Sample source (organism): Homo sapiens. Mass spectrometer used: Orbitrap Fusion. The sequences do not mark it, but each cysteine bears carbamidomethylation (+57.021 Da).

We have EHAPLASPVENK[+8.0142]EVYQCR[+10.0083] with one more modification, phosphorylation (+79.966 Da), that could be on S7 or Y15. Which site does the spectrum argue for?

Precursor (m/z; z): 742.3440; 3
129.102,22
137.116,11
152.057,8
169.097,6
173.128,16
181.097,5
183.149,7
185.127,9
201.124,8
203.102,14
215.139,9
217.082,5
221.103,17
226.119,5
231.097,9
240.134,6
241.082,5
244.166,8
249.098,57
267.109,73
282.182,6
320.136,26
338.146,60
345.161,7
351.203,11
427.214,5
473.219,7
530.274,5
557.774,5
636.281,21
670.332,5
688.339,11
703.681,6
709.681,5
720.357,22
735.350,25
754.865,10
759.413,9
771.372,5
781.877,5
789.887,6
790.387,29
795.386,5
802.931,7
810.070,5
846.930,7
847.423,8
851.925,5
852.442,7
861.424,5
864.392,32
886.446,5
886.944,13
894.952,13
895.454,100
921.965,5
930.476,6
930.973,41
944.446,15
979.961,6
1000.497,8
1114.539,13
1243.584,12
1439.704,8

S7 fits y(11)++ at 720.357, y(5) at 735.350 and y(6) at 864.392; the alternative, Y15, fails to. The modified site is S7, giving EHAPLAS[+79.9663]PVENK[+8.0142]EVYQCR[+10.0083].

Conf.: confident, 99%
Peak assignments: 169.097 [internal AP]; 185.127 [y(1)]; 249.098 [b(2)-H2O]; 267.109 [b(2)]; 282.182 [internal APL]; 320.136 [b(3)-H2O]; 338.146 [b(3)]; 345.161 [y(2)]; 473.219 [y(3)]; 530.274 [b(5)-H2O]; 557.774 [y(8)++]; 636.281 [y(4)]; 688.339 [b(7)-H3PO4]; 709.681 [parent-H3PO4+++]; 720.357 [y(11)++]; 735.350 [y(5)]; 754.865 [y(12)-H3PO4++]; 790.387 [y(13)-H3PO4++]; 795.386 [b(14)++]; 846.930 [y(14)-H3PO4++]; 847.423 [y(14)-H3PO4++ isotope]; 864.392 [y(6)]; 895.454 [y(15)-H3PO4++]; 930.973 [y(16)-H3PO4++]; 944.446 [y(15)++]; 979.961 [y(16)++]; 1000.497 [y(7)]; 1114.539 [y(8)]; 1243.584 [y(9)]; 1439.704 [y(11)]